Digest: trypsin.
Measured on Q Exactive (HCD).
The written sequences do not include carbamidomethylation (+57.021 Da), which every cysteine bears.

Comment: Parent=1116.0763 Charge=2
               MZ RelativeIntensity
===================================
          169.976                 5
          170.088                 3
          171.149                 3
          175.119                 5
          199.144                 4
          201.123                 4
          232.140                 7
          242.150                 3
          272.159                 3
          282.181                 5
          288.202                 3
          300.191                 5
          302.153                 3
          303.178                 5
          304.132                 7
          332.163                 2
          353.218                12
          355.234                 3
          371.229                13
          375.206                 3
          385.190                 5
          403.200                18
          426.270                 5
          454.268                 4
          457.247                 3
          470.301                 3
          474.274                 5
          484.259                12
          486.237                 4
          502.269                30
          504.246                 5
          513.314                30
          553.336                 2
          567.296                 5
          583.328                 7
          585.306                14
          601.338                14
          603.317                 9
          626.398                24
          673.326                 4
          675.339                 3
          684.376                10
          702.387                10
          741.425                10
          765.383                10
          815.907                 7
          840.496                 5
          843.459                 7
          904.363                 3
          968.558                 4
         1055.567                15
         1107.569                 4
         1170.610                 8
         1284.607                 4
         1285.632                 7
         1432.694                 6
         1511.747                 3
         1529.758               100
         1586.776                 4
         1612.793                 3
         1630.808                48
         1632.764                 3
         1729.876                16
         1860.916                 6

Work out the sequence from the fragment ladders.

The precursor has m/z 1116.0763 and charge 2+, which gives a neutral mass of 2230.138 Da.

y ladder as read from the C-terminus, with water plus a proton (19.018) as the base:
y1 175.119: +156.101 = R
y2 232.140: +57.021 = G
y3 303.178: +71.038 = A
y5 513.314: +210.136 = perhaps L/I + P (order unknown)
y6 626.398: +113.084 = L/I
y7 741.425: +115.027 = D
y8 840.496: +99.071 = V
y? 968.558: +128.062 = perhaps Q, or A + G (order unknown)
y? 1170.610: +202.052 = perhaps D + S (order unknown)
y? 1285.632: +115.022 = D
y? 1432.694: +147.062 = F
y? 1529.758: +97.064 = P
y? 1630.808: +101.050 = T
y? 1729.876: +99.068 = V
y? 1860.916: +131.040 = M
Remainder from the last y ion to MH+: 370.23 = unidentified residues

b series read N-terminus first; origin at a proton (1.007):
b2 199.144: +198.137 = possibly V + V
b3 300.191: +101.047 = T
b4 371.229: +71.038 = A
b5 502.269: +131.040 = M
b6 601.338: +99.069 = V
b7 702.387: +101.049 = T

Sequence with mass gaps: [198.137]TAMVTPFD[202.052][128.062]VDL[210.136]AGR. L = Leu or Ile.

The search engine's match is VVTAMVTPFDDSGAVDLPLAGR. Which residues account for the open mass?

198.137 Da is VV, whose residues add up to 198.137.
202.052 Da is DS, whose residues add up to 202.059.
128.062 Da is GA, whose residues add up to 128.059.
210.136 Da is PL, whose residues add up to 210.137.
Whole peptide: calculated 2230.130 Da, measured 2230.138.

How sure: 99%
Assigned peaks: a2 (171.149) | y1 (175.119) | b2 (199.144) | int(VT) (201.123) | y2 (232.140) | int(LAG) (242.150) | int(VTA) (272.159) | b3-H2O (282.181) | b3 (300.191) | int(AMV) (302.153) | y3 (303.178) | int(TAM) (304.132) | int(MVT) (332.163) | b4-H2O (353.218) | b4 (371.229) | int(VTAM) (403.200) | a5 (474.274) | b5-H2O (484.259) | b5 (502.269) | y5 (513.314) | b6-H2O (583.328) | b6 (601.338) | y6 (626.398) | b7-H2O (684.376) | b7 (702.387) | y7 (741.425) | y15^2 (765.383) | y16^2 (815.907) | y8 (840.496) | y10 (968.558) | prec-NH3^2 (1107.569) | y12 (1170.610) | y13 (1285.632) | y14 (1432.694) | y15-H2O (1511.747) | y15 (1529.758) | y16-H2O (1612.793) | y16 (1630.808) | y17 (1729.876) | y18 (1860.916)